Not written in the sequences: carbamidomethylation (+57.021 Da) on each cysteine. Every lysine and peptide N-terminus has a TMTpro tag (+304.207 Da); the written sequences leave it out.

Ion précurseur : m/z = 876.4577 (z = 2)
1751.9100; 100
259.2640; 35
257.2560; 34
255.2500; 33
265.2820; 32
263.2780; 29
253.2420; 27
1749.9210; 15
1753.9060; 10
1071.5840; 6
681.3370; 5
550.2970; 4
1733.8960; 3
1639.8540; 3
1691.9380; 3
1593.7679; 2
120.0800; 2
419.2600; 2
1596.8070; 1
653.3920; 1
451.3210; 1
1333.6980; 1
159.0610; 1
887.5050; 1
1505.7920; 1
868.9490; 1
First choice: NMMPSSFAMK
ID confidence: 90%
Mods: only the fixed ones | Molecular formula: C64[13C]14H128N14[15N]4O20S3 | Share of listed intensity explained: 35% | Source protein: Ribosome quality control complex subunit NEMF (LOC100771080, A0A8C2MHG6) | Taxon: Cricetulus griseus | Precursor neutral mass: 1750.901 Da | Order not fixed by the main ion series: P4-S5, S6-F7, A8-M9
Interpreted peaks: 451.3210 y1; 653.3920 y3; 887.5050 y5; 1071.5840 y7; 419.2600 b1; 550.2970 b2; 681.3370 b3; 1751.9100 precursor; 120.0800 immonium F

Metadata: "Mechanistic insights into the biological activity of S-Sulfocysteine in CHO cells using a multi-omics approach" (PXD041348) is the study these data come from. Sample: Cricetulus griseus. Conditions of this sample: run type: fraction series; strain: CHO-K1 GS; material: cells; extract: tryptic peptides, high pH reversed-phase fraction; fraction: fraction 4. The sample was digested using trypsin. The instrument used was timsTOF Pro.